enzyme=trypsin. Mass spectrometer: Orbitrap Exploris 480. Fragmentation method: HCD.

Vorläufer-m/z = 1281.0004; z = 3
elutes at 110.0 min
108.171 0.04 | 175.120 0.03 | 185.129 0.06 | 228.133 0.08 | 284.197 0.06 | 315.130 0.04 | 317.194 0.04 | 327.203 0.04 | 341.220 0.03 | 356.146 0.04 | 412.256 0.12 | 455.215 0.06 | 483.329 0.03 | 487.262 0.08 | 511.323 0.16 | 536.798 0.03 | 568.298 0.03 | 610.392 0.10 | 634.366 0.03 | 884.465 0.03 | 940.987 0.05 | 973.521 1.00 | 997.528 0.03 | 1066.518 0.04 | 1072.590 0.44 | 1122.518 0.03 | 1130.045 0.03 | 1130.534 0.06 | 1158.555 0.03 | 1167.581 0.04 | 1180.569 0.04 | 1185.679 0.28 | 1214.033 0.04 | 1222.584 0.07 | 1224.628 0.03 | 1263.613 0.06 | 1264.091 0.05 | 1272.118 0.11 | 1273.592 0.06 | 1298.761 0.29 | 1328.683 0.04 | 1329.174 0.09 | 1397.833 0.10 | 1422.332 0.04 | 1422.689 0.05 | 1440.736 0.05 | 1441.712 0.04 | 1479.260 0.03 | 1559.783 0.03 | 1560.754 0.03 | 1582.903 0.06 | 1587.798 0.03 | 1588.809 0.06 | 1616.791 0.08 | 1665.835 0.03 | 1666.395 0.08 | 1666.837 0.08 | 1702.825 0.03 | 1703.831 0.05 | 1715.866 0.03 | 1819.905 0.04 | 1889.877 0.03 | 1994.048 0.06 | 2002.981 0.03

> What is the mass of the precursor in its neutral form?
Applying (m/z − 1.00728) × 3 yields 3839.979 Da.

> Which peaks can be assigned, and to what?
175.12 y1
317.19 y3
634.37 y6
973.52 y9
487.26 y9²⁺
1072.59 y10
536.80 y10²⁺
1185.68 y11
1298.76 y12
1397.83 y13
1582.90 y15
1479.26 y27²⁺
1665.84 y30²⁺
185.13 b2
284.20 b3
412.26 b4
511.32 b5
610.39 b6
884.47 b8
1440.74 b13
1587.80 b14
1702.83 b15
1130.05 b20²⁺
1158.56 b21²⁺
1222.58 b22²⁺
1272.12 b23²⁺
1819.91 y33-H2O²⁺
1263.61 b23-NH3²⁺
483.33 a5
228.13 int VQ
315.13 int QEG
327.20 int VQV
341.22 int LVQ
1703.83 b15 M+1

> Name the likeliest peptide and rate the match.
ALVQVVNC[Carbamidomethyl]N[Deamidated]GERVFDGELQEGQVLIVPQNFAVAAR [probable, 90%]

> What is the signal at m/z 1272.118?
The peak at m/z 1272.118 is assigned to b23²⁺, which represents the first 23 residues (ALVQVVNCNGERVFDGELQEGQV), charge 2+.

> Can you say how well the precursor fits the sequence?
From the calculated m/z, 1280.9949, an error of +4.3 ppm follows.